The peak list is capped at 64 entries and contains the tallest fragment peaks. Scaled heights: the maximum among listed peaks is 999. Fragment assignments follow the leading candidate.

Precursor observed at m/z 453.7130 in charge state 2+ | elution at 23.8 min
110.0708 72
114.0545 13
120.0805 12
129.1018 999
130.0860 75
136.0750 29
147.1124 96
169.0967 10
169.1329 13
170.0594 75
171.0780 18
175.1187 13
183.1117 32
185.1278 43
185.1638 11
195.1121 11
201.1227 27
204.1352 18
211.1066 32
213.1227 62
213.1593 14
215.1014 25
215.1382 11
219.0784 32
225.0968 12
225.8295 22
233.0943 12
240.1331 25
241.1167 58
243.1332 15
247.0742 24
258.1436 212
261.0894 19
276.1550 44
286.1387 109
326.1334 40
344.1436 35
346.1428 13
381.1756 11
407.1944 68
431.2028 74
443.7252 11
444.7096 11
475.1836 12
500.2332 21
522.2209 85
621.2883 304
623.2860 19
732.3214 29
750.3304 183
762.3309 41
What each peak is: 129.1018 is a1, 621.2883 is y5, 258.1436 is a2, 750.3304 is y6, 286.1387 is b2, 147.1124 is y1, 522.2209 is y4, 130.0860 is y1-NH3, 407.1944 is y3, 276.1550 is y2, 326.1334 is internal EVD-H2O, 344.1436 is internal EVD, 219.0784 is internal DM-CO, 732.3214 is y6-H2O, 215.1014 is internal VD, 247.0742 is internal DM, 500.2332 is b4, 261.0894 is internal ME, 346.1428 is internal VDM, 475.1836 is internal EVDM, 233.0943 is internal ME-CO, 444.7096 is p-H2O++
Proposed sequence: [+57.0215]-VEVDMEK
Probability correct: 85%
Molecular formula: C37H63N9O15S; Calculated mass: 905.4164 Da; Precursor mass error: -5.5 ppm; Intensity explained: 75%; Cleavages seen: 6 of 6; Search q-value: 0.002

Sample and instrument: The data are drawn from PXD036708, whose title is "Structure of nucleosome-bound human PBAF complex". The sample is from Homo sapiens. Recorded for this sample: strain: Expi293F; material: purified recombinant PBAF complex bound to acetylated nucleosome; treatment: DSS cross-linking with ADP-BeF3. Digestion of the proteins employed trypsin. Run on Q Exactive, fragmented with HCD.